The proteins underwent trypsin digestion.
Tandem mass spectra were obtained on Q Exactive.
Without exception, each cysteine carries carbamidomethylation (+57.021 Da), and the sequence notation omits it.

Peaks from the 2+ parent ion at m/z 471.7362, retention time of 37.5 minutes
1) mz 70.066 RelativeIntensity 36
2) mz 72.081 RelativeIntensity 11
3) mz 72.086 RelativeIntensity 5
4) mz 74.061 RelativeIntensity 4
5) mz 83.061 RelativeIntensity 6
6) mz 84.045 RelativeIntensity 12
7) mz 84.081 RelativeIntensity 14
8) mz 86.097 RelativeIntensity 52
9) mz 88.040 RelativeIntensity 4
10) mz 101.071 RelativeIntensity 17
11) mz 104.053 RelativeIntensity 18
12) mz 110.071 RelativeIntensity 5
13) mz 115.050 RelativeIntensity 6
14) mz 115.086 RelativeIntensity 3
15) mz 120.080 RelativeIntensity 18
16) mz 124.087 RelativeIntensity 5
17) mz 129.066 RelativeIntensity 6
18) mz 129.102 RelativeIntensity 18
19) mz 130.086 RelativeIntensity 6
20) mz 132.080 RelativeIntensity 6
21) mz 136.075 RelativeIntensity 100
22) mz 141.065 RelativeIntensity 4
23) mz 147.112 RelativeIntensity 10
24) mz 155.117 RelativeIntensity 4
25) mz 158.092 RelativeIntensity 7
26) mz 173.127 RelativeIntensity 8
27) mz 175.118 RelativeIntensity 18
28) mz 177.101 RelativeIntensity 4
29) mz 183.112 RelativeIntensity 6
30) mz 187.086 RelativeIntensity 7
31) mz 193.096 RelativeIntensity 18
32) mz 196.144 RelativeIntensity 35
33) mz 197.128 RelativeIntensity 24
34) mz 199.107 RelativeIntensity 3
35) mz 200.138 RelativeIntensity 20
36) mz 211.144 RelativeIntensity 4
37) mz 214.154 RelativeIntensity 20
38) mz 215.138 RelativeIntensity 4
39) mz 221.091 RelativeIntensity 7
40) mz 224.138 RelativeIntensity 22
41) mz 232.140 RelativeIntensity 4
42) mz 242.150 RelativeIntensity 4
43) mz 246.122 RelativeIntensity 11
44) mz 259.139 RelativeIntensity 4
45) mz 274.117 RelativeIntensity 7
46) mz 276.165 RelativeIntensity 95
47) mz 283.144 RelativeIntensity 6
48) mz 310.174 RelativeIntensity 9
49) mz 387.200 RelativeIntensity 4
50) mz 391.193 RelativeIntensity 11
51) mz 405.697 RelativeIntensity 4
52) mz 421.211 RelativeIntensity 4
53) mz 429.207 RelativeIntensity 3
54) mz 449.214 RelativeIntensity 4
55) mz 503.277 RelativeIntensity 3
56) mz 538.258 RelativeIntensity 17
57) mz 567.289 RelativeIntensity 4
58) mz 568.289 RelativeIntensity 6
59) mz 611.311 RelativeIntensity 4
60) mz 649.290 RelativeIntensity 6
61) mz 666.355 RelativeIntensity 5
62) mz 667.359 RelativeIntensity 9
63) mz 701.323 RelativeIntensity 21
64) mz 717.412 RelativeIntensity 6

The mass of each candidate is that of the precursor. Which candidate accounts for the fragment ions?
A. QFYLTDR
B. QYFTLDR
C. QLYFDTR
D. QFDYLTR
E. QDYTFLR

C, that is, QLYFDTR.

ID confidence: 99%
Identified fragments: 74.06 (T immonium), 84.05 (Q-NH3 immonium), 86.10 (L/I immonium), 88.04 (D immonium), 101.07 (a1), 120.08 (F immonium), 136.08 (Y immonium), 158.09 (y1-NH3), 175.12 (y1), 214.15 (a2), 224.14 (b2-H2O), 242.15 (b2), 259.14 (y2-NH3), 276.17 (y2), 387.20 (b3-H2O), 391.19 (y3), 538.26 (y4), 649.29 (b5-H2O), 701.32 (y5)